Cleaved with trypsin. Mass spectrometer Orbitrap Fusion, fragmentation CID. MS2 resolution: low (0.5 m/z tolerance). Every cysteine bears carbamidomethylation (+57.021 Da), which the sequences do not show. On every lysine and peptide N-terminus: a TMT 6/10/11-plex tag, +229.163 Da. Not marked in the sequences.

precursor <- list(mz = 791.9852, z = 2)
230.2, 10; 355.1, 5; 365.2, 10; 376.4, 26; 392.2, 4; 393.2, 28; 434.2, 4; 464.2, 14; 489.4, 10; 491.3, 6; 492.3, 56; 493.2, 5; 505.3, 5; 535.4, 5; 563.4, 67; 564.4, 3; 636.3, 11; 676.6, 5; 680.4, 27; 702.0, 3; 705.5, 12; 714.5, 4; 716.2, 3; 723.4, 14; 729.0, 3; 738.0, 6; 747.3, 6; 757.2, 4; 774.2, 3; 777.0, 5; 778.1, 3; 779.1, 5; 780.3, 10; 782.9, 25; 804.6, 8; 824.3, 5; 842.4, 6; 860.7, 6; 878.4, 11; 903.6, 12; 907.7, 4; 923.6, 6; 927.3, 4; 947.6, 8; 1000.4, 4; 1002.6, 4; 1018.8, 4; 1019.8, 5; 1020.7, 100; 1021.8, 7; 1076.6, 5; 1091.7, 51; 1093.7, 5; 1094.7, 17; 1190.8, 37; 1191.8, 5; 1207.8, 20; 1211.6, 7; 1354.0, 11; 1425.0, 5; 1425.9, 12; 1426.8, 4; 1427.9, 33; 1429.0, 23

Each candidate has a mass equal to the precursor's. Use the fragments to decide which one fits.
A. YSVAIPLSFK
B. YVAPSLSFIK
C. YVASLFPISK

B; YVAPSLSFIK.

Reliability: 99%
Peaks accounted for: 365.2: a1; 376.4: y1; 393.2: b1; 489.4: y2; 492.3: b2; 493.2: b2 M+1; 535.4: a3; 563.4: b3; 564.4: b3 M+1; 636.3: y3; 705.5: y4-H2O; 723.4: y4; 782.9: parent-H2O++; 923.6: y6; 947.6: b7; 1002.6: y7-H2O; 1020.7: y7; 1021.8: y7 M+1; 1076.6: b8-H2O; 1091.7: y8; 1094.7: b8; 1190.8: y9; 1191.8: y9 M+1; 1207.8: b9